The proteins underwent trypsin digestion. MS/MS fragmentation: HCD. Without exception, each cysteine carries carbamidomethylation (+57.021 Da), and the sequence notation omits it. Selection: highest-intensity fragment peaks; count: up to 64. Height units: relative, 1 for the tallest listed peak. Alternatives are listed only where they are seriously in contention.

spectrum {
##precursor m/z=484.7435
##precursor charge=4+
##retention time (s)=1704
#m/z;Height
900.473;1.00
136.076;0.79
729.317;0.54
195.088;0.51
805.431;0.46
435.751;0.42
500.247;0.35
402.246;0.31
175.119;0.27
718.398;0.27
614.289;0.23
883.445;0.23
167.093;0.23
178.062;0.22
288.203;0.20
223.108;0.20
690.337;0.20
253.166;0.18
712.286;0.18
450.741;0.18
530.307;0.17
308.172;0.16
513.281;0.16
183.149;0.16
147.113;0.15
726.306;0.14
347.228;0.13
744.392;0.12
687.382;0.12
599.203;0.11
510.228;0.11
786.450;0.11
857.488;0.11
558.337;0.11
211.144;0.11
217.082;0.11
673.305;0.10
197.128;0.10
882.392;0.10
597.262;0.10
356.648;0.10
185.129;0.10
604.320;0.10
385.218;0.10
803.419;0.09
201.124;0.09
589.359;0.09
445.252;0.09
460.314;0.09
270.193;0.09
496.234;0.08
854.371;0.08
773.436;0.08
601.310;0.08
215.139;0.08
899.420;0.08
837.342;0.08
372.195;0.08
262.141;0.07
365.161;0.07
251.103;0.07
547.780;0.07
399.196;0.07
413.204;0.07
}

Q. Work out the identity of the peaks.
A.
y1 +R: 175.119
y2 +L: 288.203
y3 +N: 402.246
y4 +Q: 530.307
y5 +C: 690.337
y6 +L: 803.419
y7 +P: 900.473
y7++: 450.741
y9++ +GH: 547.780
y10++ +L: 604.320
b2 +IR: 270.193
b3 +D: 385.218
b4 +D: 500.247
b5 +N: 614.289
b6 +D: 729.317
b6++: 365.161
b8 +LG: 899.420
y4-NH3: 513.281
y5-NH3: 673.305
y7-NH3: 883.445
b2-NH3: 253.166
b5-NH3: 597.262
b6-NH3: 712.286
b6-NH3++: 356.648
b8-NH3: 882.392
b9-NH3++: 510.228
internal GH-CO: 167.093
internal PL-CO: 183.149
internal GH: 195.088
internal PL: 211.144
internal LGH: 308.172

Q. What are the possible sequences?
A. IRDDNDLGHPLCQNLR, probability 99%